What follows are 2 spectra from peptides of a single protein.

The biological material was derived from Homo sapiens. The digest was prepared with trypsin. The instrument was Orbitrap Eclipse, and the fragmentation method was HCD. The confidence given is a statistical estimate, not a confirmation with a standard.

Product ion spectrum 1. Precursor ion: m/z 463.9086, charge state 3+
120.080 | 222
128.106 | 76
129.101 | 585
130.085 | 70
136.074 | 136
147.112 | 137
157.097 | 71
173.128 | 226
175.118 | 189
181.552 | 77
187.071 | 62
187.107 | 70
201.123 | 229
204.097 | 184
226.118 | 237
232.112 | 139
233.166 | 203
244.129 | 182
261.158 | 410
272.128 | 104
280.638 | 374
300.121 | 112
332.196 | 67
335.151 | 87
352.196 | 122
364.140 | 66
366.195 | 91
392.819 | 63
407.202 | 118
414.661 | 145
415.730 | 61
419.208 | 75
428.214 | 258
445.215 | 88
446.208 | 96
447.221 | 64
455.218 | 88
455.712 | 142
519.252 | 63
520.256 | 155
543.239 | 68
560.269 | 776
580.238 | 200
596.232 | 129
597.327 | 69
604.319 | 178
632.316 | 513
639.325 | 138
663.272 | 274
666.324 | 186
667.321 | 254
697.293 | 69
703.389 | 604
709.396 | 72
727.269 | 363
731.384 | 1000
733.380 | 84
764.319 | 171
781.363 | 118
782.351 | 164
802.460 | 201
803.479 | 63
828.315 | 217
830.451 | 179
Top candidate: SYRPGAVVPSDKN
Confidence: 0.99
Annotated peaks:
* 261.158 = y2+
* 232.112 = y4++
* 560.269 = y5+
* 280.638 = y5++
* 407.202 = b3+
* 632.316 = b6+
* 731.384 = b7+
* 366.195 = b7++
* 830.451 = b8+
* 415.730 = b8++
* 244.129 = y2-NH3+
* 543.239 = y5-NH3+
* 272.128 = y5-NH3++
* 604.319 = a6+
* 703.389 = a7+
* 802.460 = a8+
* 226.118 = int(PGA)
* 300.121 = int(PSD)
* 428.214 = int(PSDK)
* 136.074 = imm(Y)

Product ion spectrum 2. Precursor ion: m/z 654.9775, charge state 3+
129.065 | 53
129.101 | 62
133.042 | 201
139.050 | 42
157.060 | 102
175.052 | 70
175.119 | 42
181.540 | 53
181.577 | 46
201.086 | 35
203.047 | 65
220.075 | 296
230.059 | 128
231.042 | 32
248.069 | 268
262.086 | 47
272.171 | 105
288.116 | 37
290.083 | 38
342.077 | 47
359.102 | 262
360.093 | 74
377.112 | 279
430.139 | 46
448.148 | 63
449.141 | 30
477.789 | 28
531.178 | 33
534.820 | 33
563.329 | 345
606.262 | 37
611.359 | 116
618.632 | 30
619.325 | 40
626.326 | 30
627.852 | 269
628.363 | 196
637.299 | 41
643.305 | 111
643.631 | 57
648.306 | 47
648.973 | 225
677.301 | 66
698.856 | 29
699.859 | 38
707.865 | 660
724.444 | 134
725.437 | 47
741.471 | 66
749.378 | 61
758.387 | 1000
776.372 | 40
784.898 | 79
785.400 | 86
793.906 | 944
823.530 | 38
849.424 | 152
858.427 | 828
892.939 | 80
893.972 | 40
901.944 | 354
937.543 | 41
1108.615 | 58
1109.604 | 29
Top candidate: C[Carbamidomethyl]SEATC[Carbamidomethyl]EGNNVISLRPR
Confidence: 0.99
Annotated peaks:
* 175.119 = y1+
* 272.171 = y2+
* 741.471 = y6+
* 534.820 = y9++
* 563.329 = y10++
* 627.852 = y11++
* 707.865 = y12++
* 758.387 = y13++
* 793.906 = y14++
* 858.427 = y15++
* 901.944 = y16++
* 248.069 = b2+
* 377.112 = b3+
* 448.148 = b4+
* 611.359 = y5-NH3+
* 724.444 = y6-NH3+
* 1108.615 = y10-NH3+
* 698.856 = y12-H2O++
* 749.378 = y13-H2O++
* 784.898 = y14-H2O++
* 785.400 = y14-NH3++
* 849.424 = y15-H2O++
* 892.939 = y16-H2O++
* 230.059 = b2-H2O+
* 359.102 = b3-H2O+
* 430.139 = b4-H2O+
* 133.042 = a1+
* 220.075 = a2+
* 648.973 = precursor-H2O+++
* 201.086 = int(EA)
* 262.086 = int(TC[Carbamidomethyl])
* 288.116 = int(SEA)
* 290.083 = int(C[Carbamidomethyl]E)

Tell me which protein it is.
Mucin-5AC (MUC5AC, P98088).